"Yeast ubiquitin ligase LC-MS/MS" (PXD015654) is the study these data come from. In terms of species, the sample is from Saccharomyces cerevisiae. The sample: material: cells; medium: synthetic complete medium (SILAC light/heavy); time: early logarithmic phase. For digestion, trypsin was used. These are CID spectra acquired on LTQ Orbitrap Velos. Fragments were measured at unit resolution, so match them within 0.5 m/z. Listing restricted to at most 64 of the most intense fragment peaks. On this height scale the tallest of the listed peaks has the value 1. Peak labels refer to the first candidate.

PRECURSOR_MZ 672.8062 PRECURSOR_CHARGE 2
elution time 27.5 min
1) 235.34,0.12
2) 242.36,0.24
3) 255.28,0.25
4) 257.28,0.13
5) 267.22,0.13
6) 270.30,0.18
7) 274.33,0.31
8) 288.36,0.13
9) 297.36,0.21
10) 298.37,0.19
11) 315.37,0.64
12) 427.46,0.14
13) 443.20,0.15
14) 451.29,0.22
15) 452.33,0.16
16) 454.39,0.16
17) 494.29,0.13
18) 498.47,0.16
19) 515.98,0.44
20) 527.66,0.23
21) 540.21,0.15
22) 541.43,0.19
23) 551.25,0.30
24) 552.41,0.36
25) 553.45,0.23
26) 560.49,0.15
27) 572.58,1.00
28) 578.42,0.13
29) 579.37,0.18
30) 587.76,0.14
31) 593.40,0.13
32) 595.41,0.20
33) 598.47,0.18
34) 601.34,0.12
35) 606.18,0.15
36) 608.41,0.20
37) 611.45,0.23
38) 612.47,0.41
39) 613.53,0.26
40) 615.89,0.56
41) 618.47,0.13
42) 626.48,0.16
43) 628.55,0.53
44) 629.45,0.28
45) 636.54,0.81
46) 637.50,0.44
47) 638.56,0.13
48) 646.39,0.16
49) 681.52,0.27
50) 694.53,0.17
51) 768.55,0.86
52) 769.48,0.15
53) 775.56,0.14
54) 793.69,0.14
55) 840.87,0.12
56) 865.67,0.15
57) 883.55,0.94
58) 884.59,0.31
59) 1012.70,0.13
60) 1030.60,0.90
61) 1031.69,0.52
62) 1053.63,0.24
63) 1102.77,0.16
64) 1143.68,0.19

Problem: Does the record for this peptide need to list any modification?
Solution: Yes, the peptide carries a heavy SILAC label on R11.

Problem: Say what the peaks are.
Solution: y3+ +HER(+10.01) at 451.29, y4+ +T at 552.41, y5+ +E at 681.52, y6+ +S at 768.55, y7+ +D at 883.55, y8+ +F at 1030.60, y8++ at 515.98, y9+ +L at 1143.68, y9++ at 572.58, y10++ +S at 615.89, b3+ +NSL at 315.37, b5-NH3+ at 560.49, b6-H2O+ at 646.39, b7-H2O+ at 775.56, b3-H2O+ or y2-NH3+ at 297.36, y6+ isotope at 769.48, y7+ isotope at 884.59

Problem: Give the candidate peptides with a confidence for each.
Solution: NSLFDSETHER(+10.01)
Assignment confidence: 0.99